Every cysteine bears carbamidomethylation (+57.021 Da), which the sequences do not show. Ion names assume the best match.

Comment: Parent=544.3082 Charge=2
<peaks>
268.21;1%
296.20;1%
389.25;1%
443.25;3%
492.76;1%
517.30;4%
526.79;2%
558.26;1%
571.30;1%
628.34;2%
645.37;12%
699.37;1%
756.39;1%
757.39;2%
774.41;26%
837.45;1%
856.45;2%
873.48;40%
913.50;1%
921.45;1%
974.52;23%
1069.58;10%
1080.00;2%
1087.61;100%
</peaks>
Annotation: b3-H2O (296.20); y2 (389.25); b4 (443.25); y3 (517.30); y4-NH3 (628.34); y4 (645.37); b6 (699.37); y5-H2O (756.39); y5-NH3 (757.39); y5 (774.41); y6-NH3 (856.45); y6 (873.48); b7 (913.50); y7 (974.52); p (1087.61)
Top candidate: ITVEQQK[hydroxyisobutyryl]R
Reliability: 90%
Modifications: hydroxyisobutyrylation on K7 | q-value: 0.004 | Organism: Mus musculus | Precursor neutral mass: 1086.602 Da | Stretches of unproven order: none

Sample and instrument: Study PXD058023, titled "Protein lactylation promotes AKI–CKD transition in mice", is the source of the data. The sample was obtained from Mus musculus. Sample details: material: kidney. Enzyme used for proteolysis: trypsin. Instrument | timsTOF Pro. These are deconvoluted peaks, so an ion of higher charge, the precursor included, can appear at its 1+ m/z.